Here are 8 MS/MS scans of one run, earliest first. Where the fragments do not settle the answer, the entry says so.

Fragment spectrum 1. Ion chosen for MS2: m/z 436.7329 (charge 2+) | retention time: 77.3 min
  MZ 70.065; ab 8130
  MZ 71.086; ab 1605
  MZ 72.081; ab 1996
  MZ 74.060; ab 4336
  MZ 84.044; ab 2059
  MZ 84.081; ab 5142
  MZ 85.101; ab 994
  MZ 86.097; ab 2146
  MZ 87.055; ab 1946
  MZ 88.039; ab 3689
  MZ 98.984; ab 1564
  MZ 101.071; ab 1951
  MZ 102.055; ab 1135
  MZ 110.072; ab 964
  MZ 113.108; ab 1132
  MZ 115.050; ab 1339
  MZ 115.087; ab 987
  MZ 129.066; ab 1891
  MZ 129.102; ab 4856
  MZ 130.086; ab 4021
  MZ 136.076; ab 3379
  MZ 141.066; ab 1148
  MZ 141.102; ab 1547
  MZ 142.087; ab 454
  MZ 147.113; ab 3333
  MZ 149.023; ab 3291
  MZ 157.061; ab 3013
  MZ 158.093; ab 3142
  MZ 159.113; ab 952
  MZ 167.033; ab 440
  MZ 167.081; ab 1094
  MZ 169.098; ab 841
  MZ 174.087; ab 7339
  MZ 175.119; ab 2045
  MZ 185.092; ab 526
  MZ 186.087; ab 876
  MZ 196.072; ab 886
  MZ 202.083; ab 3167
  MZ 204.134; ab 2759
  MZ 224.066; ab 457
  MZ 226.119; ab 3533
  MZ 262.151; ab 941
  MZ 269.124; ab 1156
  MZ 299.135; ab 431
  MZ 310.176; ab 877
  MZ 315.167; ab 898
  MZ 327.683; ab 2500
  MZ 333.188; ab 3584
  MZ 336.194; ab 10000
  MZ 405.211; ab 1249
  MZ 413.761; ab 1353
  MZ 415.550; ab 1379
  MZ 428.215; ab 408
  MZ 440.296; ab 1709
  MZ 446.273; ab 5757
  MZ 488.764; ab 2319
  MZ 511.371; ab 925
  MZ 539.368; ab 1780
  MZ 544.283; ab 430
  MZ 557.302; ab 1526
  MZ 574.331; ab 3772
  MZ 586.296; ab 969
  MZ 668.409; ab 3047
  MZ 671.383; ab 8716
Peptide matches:
1. NSPQLASR, 0.99
Share of listed intensity explained: 49%
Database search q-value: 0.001
Peak annotations: y6²⁺ (336.194), y6 (671.383), P immonium (70.065), a2 (174.087), y4 (446.273), y5 (574.331), y3 (333.188), internal PQ (226.119), b2 (202.083), y1-NH3 (158.093), y6-NH3²⁺ (327.683), L/I immonium (86.097), Q-NH3 immonium (84.044), y1 (175.119), Q immonium (101.071), a1 (87.055), y5-NH3 (557.302), internal SP-H2O (167.081), y2 (262.151), internal SP (185.092), b3 (299.135), precursor-NH3²⁺ (428.215)

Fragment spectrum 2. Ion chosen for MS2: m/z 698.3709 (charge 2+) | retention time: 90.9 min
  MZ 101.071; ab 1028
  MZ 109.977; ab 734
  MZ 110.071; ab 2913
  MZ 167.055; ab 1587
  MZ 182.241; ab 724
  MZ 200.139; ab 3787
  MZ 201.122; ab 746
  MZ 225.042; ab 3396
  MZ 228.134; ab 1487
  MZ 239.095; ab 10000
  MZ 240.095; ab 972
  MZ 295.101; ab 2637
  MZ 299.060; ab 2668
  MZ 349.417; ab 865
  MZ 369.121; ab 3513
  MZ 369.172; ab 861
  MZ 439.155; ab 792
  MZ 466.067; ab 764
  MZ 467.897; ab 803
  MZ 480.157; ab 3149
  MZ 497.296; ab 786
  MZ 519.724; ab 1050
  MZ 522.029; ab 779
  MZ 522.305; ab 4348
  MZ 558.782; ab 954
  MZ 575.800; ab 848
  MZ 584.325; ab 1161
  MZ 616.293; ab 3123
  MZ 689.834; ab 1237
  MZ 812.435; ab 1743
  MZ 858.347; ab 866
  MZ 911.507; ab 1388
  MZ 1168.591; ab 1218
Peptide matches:
1. NIQEVEVSH(cam)KR, 0.55
2. NIQEVEVSHK(cam)R, 0.20
3. something unlisted, 0.25
These differ only in where the modification sits.
Peak annotations (top candidate): a2 (200.139), H immonium (110.071), y6 (812.435), b2 (228.134), y7 (911.507), y9 (1168.591), y4 (584.325), Q immonium (101.071), y9-H2O²⁺ (575.800), y3 (497.296)

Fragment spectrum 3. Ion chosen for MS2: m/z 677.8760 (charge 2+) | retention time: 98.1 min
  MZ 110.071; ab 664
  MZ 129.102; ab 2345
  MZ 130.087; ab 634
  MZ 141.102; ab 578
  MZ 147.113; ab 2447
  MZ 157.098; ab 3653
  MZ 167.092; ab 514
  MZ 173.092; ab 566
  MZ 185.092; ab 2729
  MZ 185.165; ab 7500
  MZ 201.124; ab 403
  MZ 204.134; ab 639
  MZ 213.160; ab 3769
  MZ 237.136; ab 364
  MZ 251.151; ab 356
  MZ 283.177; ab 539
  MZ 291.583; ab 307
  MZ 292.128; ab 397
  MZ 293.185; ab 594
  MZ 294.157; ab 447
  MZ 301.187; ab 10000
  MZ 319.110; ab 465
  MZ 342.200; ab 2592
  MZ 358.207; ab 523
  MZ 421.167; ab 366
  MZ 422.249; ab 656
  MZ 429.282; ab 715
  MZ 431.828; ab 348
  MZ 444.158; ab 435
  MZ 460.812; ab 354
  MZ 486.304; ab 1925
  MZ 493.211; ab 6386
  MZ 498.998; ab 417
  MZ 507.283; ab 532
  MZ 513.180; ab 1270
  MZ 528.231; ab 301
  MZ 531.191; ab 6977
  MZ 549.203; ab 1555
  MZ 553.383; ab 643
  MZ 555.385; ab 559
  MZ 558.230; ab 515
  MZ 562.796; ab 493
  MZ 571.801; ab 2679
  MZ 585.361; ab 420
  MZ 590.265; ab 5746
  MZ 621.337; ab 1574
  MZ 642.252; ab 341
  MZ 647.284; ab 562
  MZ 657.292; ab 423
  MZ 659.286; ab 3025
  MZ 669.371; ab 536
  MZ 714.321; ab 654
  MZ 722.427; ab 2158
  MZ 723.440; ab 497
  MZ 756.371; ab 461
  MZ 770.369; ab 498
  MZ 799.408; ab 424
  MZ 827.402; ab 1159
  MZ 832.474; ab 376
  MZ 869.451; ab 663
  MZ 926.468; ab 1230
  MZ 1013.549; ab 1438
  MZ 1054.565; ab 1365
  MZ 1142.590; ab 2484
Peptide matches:
1. IVEYQHVK(cam)PGK, 0.50
2. IVEYQH(cam)VKPGK, 0.25
3. something unlisted, 0.25
These differ only in where the modification sits.
Peak annotations (top candidate): y3 (301.187), a2 (185.165), b2 (213.160), y9²⁺ (571.801), b3 (342.200), y9 (1142.590), y1 (147.113), y1-H2O (129.102), y6 (722.427), y4 (486.304), y10²⁺ (621.337), y8 (1013.549), b8 (1054.565), H immonium (110.071), b7 (869.451), internal HVK(cam) (422.249), y2 (204.134), y1-NH3 (130.087), y5²⁺ (293.185), y3-H2O (283.177), precursor-NH3²⁺ (669.371), y8²⁺ (507.283), internal EYQH (558.230), b6 (770.369), y9-H2O²⁺ (562.796), y5 (585.361), internal YQ (292.128), internal HV (237.136)

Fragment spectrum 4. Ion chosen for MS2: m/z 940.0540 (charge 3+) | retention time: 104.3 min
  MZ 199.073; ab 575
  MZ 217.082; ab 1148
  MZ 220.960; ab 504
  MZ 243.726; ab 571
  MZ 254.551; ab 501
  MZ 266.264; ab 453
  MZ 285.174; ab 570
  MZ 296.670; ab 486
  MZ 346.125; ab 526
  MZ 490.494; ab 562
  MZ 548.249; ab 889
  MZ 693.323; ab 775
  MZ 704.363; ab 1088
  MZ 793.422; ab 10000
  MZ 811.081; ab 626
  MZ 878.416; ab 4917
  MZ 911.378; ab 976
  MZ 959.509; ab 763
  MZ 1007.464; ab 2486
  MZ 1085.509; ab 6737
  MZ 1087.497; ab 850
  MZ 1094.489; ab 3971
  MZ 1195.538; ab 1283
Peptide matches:
1. ESEETQTQMDSGGNETSESSNGSLADK, 0.90
Share of listed intensity explained: 39%
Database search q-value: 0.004
Peak annotations: y9 (878.416), y11 (1094.489), y10 (1007.464), y12 (1195.538), b2 (217.082), y7 (704.363), b2-H2O (199.073), b3 (346.125)

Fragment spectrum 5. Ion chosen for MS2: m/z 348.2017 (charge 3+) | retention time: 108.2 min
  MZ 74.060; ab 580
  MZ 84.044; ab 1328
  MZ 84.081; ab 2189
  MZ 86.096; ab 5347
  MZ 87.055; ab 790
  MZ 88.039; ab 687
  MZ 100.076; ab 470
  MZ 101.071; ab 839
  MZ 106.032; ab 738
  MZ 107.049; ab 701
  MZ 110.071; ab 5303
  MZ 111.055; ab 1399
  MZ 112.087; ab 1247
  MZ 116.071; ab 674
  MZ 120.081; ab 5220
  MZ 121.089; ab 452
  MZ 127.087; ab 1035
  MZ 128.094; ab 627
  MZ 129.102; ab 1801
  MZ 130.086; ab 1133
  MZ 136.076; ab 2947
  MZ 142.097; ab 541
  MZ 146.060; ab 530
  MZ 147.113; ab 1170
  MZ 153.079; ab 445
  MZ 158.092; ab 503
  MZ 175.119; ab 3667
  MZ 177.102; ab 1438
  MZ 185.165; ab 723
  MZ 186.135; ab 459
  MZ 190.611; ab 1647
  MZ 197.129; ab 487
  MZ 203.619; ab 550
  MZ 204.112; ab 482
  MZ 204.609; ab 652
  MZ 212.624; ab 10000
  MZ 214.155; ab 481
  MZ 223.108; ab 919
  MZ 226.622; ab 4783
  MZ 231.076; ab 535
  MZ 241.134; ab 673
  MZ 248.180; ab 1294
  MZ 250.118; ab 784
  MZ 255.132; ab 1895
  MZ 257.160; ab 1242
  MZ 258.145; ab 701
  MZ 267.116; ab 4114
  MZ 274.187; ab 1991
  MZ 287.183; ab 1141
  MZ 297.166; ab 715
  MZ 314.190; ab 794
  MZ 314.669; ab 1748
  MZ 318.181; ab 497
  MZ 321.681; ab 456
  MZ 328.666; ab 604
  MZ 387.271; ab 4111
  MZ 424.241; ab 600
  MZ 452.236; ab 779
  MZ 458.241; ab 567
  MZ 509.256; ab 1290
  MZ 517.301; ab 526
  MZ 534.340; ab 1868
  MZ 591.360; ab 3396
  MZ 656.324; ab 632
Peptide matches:
1. RTH(cam)GFLVR, 0.45
2. (cam)-RTHGFLVR, 0.25
3. something unlisted, 0.30
These differ only in where the modification sits.
Peak annotations (top candidate): L/I immonium (86.096), H immonium (110.071), F immonium (120.081), b3²⁺ (226.622), y3 (387.271), y1 (175.119), y5 (591.360), y2 (274.187), b4²⁺ (255.132), y4 (534.340), b4 (509.256), R-NH3 immonium (112.087), y2-NH3 (257.160), b3 (452.236), b5 (656.324), b5²⁺ (328.666), a3 (424.241), T immonium (74.060), y1-NH3 (158.092), internal GFL (318.181)

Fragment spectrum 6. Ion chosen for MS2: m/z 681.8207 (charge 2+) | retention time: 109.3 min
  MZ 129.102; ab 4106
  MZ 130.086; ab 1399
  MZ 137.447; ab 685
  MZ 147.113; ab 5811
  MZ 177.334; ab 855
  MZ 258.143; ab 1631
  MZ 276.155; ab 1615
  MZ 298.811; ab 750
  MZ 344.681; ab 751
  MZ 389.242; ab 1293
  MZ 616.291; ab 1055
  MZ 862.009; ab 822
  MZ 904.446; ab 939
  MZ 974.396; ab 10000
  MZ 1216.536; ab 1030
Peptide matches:
1. (cam)-RC(cam)IENEDIEK, 0.35
2. something unlisted, 0.65
Peak annotations: b7 (974.396), y1 (147.113), y1-H2O (129.102), y2-H2O (258.143), y2 (276.155), y1-NH3 (130.086), y3 (389.242), b4 (616.291), b9 (1216.536)

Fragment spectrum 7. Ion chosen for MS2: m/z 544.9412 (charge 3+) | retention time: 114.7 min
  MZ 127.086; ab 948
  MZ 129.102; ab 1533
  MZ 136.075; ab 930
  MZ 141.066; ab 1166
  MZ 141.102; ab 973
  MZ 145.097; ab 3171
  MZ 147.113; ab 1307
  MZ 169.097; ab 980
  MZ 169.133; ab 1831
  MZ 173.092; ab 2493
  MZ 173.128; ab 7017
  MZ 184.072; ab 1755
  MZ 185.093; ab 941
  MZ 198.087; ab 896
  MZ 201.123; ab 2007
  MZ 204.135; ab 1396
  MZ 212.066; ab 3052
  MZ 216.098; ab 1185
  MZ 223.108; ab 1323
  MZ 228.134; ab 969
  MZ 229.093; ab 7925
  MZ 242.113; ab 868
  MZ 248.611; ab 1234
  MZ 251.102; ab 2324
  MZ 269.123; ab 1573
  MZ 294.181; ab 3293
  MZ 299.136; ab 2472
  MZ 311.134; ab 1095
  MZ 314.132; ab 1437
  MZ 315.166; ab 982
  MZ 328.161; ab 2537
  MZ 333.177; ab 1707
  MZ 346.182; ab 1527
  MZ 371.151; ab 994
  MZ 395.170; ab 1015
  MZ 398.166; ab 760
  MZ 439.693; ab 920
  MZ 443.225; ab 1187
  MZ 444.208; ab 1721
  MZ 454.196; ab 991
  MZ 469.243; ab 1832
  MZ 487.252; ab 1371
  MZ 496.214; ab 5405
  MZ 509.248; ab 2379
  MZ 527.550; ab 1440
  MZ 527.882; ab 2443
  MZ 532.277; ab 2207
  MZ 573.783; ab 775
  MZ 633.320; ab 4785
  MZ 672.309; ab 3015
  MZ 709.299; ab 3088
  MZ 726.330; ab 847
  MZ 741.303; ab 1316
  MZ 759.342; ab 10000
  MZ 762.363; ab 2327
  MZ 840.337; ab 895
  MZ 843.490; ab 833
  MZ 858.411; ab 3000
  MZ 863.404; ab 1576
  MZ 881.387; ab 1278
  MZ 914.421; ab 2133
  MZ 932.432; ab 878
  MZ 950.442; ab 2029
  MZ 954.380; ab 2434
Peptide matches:
1. TVQSAPVSTETAQE(cam)K, 0.70
2. something unlisted, 0.30
Peak annotations: a2 (173.128), y5 (633.320), y6 (762.363), y4 (532.277), y8 (950.442), b2 (201.123), b5-H2O (469.243), y3-NH3 (444.208), y2 (333.177), y7 (863.404), y1-H2O (129.102), b5 (487.252), y1 (147.113), y3-H2O (443.225), y2-H2O (315.166), y8-H2O (932.432), y10²⁺ (573.783)

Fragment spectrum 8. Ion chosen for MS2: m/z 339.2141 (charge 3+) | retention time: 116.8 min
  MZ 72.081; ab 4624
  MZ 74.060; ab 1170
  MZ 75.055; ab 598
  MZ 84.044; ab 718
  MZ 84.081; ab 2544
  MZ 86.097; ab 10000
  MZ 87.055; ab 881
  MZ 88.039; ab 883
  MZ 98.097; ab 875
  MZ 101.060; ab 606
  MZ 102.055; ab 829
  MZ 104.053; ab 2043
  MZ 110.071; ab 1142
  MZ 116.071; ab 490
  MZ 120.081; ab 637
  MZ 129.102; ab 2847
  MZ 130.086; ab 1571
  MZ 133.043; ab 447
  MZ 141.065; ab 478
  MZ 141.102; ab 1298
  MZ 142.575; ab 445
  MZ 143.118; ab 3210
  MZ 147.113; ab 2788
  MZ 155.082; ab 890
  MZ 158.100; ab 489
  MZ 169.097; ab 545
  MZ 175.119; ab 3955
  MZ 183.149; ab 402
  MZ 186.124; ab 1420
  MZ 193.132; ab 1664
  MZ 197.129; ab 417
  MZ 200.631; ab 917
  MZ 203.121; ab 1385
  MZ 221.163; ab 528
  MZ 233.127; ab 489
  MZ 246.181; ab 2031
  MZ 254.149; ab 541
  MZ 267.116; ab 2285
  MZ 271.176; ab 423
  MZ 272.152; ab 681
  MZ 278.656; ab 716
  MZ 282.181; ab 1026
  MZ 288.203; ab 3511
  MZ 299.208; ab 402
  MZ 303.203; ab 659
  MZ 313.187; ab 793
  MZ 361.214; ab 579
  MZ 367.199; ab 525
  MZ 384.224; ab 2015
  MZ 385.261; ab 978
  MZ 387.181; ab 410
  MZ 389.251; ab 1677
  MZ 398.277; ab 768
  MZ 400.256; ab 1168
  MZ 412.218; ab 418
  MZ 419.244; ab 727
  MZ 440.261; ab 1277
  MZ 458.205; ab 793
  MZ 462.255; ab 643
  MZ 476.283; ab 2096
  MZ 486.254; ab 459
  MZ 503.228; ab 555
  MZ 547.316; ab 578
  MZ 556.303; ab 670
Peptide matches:
1. (cam)-IKVAASTLR, 0.65
2. IK(cam)VAASTLR, 0.10
3. something unlisted, 0.25
These differ only in where the modification sits.
Peak annotations (top candidate): L/I immonium (86.097), V immonium (72.081), y1 (175.119), y2 (288.203), a1 (143.118), K-NH3 immonium (84.081), y4 (476.283), y3 (389.251), y3-H2O²⁺ (186.124), b2-H2O²⁺ (141.102), T immonium (74.060), b2-NH3 (282.181), b3 (398.277), y5 (547.316), y2-NH3 (271.176), b2 (299.208)

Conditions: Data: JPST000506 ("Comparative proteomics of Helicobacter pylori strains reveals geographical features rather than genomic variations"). Conditions of this sample: organism: Helicobacter pylori. The proteins underwent trypsin digestion.